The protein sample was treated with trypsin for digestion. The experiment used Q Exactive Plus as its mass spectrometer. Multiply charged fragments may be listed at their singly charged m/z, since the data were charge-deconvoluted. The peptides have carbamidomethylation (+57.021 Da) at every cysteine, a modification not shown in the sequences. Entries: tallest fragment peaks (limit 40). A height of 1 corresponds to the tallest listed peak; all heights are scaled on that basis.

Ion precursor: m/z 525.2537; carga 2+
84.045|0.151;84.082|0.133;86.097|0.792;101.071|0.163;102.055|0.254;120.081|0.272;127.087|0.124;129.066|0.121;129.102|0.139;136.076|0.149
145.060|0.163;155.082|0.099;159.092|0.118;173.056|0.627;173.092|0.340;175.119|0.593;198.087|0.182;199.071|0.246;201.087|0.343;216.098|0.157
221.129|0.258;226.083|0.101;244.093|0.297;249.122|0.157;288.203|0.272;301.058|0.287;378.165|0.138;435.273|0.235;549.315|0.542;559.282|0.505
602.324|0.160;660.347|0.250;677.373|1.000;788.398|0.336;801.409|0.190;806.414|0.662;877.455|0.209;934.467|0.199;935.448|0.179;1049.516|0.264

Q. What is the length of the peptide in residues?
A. Residue count: 9.

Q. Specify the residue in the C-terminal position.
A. Arginine, R.

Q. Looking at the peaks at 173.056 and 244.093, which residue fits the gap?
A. For a gap of 71.037, the match is alanine (A), with residue mass 71.037.

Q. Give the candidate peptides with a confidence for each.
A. N(+0.98)GAEQNFLR - secure

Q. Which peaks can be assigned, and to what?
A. 84.045 -> imm(E-H2O), 86.097 -> imm(L/I), 101.071 -> imm(Q), 102.055 -> imm(E), 120.081 -> imm(F), 129.066 -> int. GA, 145.060 -> a(2), 173.056 -> b(2), 173.092 -> int. AE-CO, 175.119 -> y(1), 201.087 -> int. AE, 216.098 -> a(3), 226.083 -> b(3)-H2O, 244.093 -> b(3), 288.203 -> y(2), 435.273 -> y(3), 549.315 -> y(4), 660.347 -> y(5)-NH3, 677.373 -> y(5), 788.398 -> y(6)-H2O, 806.414 -> y(6), 877.455 -> y(7), 934.467 -> y(8)

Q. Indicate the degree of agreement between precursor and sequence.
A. m/z calculated: 525.2542. Resulting error: -0.9 ppm.